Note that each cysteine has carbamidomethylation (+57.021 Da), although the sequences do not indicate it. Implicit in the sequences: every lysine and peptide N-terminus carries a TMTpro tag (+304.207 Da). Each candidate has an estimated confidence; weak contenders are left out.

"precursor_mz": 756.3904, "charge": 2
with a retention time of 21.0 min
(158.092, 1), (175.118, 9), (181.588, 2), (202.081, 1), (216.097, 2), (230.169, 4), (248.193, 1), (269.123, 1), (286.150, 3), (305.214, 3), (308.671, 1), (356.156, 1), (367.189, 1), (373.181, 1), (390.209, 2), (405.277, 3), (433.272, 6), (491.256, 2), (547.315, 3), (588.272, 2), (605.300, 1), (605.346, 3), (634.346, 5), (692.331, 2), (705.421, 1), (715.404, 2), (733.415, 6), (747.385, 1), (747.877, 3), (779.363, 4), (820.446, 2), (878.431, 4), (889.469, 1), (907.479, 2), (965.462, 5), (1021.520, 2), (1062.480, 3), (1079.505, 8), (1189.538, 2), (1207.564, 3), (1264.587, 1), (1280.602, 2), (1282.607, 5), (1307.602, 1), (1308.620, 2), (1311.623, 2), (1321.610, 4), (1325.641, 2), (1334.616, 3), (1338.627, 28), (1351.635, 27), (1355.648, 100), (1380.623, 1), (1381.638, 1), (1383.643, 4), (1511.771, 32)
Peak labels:
| m/z | ion |
|---|---|
| 175.118 | y1+ +R |
| 390.209 | y3+ +SQ |
| 491.256 | y4+ +T |
| 605.300 | y5+ +N |
| 692.331 | y6+ +S |
| 779.363 | y7+ +S |
| 878.431 | y8+ +V |
| 965.462 | y9+ +S |
| 1079.505 | y10+ +N |
| 433.272 | b1+ +Q |
| 547.315 | b2+ +N |
| 634.346 | b3+ +S |
| 733.415 | b4+ +V |
| 820.446 | b5+ +S |
| 907.479 | b6+ +S |
| 1021.520 | b7+ +N |
| 158.092 | y1-NH3+ |
| 286.150 | y2-NH3+ |
| 373.181 | y3-NH3+ |
| 588.272 | y5-NH3+ |
| 1062.480 | y10-NH3+ |
| 715.404 | b4-H2O+ |
| 889.469 | b6-H2O+ |
| 405.277 | a1+ |
| 705.421 | a4+ |
| 747.385 | parent-H2O++ |
| 747.877 | parent-NH3++ |
| 1511.771 | parent+ |
| 305.214 | intact tag |
What it could be:
* QNSVSSNTSQR: almost certain, 99%
Chemical formula: C53[13C]7H103N19[15N]2O24 | Explained intensity: 37% | Cleavages seen: 9 of 10 | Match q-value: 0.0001 | Source protein: Target of Myb1 membrane trafficking protein (Tom1, O88746) | Position in protein: 178-188 | Organism: Mus musculus | Order not fixed by the main ion series: S9-Q10

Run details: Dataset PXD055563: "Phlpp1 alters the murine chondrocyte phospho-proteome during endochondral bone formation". The sample under study is from Mus musculus. Protein digestion was performed with trypsin. Note that the instrument was Orbitrap Fusion Lumos.